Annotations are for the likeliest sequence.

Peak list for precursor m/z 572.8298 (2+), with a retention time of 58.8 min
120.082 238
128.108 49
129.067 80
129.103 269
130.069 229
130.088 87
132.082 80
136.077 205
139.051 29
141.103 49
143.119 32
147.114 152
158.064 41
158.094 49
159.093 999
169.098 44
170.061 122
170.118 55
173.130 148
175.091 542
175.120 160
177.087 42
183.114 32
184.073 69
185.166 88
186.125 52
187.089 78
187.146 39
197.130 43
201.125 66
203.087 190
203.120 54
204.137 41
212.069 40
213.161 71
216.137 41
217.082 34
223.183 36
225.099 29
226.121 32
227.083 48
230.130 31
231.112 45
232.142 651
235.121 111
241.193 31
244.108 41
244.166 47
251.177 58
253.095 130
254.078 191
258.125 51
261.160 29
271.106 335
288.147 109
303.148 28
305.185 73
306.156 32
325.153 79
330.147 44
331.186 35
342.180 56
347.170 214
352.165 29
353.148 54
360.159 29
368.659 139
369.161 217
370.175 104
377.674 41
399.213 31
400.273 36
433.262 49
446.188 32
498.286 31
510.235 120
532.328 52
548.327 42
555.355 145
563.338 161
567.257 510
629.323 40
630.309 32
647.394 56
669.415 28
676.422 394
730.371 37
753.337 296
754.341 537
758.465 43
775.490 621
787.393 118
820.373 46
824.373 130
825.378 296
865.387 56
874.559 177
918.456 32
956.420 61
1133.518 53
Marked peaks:
a1	129.067
y1-H2O	129.103
y1-NH3	130.088
Imm-Y	136.077
y1	147.114
y2	244.166
b2-H2O	253.095
b2-NH3	254.078
b2	271.106
a3	342.180
b3-H2O	352.165
b3-NH3	353.148
b3	370.175
y3	400.273
internal-LYR	433.262
internal-VLYR	532.328
y4	563.338
y5	676.422
y6-NH3	758.465
y6	775.490
y7	874.559
Match: [Acetyl]-NNVVLYRPK (confidence 45%); none of these (confidence 55%)
Observed mass: 1143.645 Da

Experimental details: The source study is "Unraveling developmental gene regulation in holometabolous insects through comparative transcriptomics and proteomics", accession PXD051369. Organism: Bombyx mori. The sample: material: whole animal; time: egg, freshly laid (white); stage: egg. The digesting enzyme was trypsin. Recorded with HCD fragmentation (instrument: Orbitrap Exploris 480).